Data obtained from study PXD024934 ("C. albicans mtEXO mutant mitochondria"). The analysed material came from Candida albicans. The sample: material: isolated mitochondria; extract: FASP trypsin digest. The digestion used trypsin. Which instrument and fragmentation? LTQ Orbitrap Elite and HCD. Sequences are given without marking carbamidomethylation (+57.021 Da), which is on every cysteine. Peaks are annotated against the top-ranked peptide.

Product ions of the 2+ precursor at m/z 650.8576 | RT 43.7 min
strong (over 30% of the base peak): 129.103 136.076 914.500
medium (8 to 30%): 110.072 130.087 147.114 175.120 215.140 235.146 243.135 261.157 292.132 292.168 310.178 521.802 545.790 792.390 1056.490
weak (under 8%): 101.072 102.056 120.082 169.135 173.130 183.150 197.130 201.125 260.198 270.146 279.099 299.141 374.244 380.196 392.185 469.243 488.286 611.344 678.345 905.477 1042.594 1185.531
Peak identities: y1 at 147.114, y3 at 261.157, y4 at 374.244, y10++ at 545.790, y1-H2O at 129.103, y1-NH3 at 130.087, a2 at 183.150, imm E at 102.056, imm H at 110.072
Leading candidate: PLHEAHIELGGK
Estimated probability: 75%
Other possibilities: LFCRLTSIYK (prob. 10%)
The evidence is split between these peptides.